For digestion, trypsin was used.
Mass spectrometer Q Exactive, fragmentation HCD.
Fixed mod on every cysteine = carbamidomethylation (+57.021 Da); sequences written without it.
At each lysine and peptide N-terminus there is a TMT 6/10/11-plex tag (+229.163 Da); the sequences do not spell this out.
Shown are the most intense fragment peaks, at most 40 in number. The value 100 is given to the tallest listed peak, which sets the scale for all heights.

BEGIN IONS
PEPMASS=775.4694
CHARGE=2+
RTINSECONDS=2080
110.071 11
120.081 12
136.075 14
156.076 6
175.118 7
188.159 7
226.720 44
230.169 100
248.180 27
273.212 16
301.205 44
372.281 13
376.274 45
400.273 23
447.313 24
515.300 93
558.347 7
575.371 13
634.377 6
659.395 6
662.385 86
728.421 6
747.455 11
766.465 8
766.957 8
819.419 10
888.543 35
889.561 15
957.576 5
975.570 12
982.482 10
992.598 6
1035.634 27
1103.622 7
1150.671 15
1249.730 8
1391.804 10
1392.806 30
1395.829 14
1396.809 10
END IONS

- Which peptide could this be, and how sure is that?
  AVDFIISQAK
How sure: confident

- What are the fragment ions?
  376.274: y1; 447.313: y2; 575.371: y3; 1035.634: y7; 1150.671: y8; 1249.730: y9; 301.205: b1; 400.273: b2; 515.300: b3; 888.543: b6; 975.570: b7; 1103.622: b8; 558.347: y3-NH3; 273.212: a1; 372.281: a2; 766.465: p-H2O 2+; 766.957: p-NH3 2+; 120.081: immonium F; 230.169: intact tag; 889.561: b6 iso1

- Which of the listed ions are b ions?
  b1, b2, b3, b6, b7 and b8.

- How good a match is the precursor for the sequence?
  Computed m/z 775.4713, giving -2.5 ppm error.

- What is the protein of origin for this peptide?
  N-acyl-aliphatic-L-amino acid amidohydrolase (F20D10.340, Q9SZM2), residues 46 to 55 (shared; other genes: 4).

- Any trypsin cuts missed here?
  The peptide contains none.